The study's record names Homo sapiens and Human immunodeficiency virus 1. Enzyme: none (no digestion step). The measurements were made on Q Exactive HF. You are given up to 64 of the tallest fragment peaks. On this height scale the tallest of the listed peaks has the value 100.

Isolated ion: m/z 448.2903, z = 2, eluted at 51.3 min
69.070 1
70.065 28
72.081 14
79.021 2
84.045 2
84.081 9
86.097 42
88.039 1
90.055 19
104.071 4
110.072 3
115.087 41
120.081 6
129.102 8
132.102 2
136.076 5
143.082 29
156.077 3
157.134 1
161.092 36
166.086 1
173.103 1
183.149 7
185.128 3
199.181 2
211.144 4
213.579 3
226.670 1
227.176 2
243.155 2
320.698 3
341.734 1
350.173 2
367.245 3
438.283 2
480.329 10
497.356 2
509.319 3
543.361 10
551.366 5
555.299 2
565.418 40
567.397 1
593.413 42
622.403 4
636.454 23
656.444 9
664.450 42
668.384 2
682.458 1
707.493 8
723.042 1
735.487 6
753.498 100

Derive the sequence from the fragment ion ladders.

The precursor appears at m/z 448.2903 with charge 2+; its neutral mass is 894.566 Da.

y ladder, read from the C-terminal end, beginning with water plus a proton (19.018):
y1 90.055: +71.037 = A
y2 161.092: +71.037 = A
y ion 543.361: +382.269 = residues not identified by this step
y ion 656.444: +113.083 = L/I
y ion 753.498: +97.054 = P
MH+ minus the last y ion: 142.08 = a mass that would fit A + A

b ladder, starting at 1.007 for a proton, read from the N-terminus:
b2 143.082: +142.075 = a mass that would fit A + A
b ion 509.319: +366.237 = residues not identified by this step
b ion 622.403: +113.084 = L/I
b ion 735.487: +113.084 = L/I
Beyond the last b ion, up to the whole peptide (MH+, less water): 142.08 = a mass that would fit A + A

Across the two ladders, b 509.319 to the complement of y 543.361: 156.10 = R

What the steps support is [gap 142.075]PLRLLAA; they leave the rest open. L stands for leucine or isoleucine, which have the same mass.

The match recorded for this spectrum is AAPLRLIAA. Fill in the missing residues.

AA weighs 142.074, for the gap of 142.075.
The whole peptide comes to 894.565 Da, against 894.566 measured.

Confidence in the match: confident, 99%
Peak identities: 70.07 = immonium P; 86.10 = immonium L/I; 90.06 = y1; 115.09 = a2; 143.08 = b2; 157.13 = int(IA-CO); 161.09 = y2; 183.15 = int(PL-CO); 185.13 = int(IA); 199.18 = int(LI-CO); 211.14 = int(PL); 227.18 = int(LI); 367.25 = int(PLR); 438.28 = int(APLR); 480.33 = int(PLRL); 509.32 = b5; 543.36 = y5; 593.41 = int(PLRLI); 622.40 = b6; 656.44 = y6; 664.45 = int(PLRLIA); 707.49 = a7; 735.49 = b7; 753.50 = y7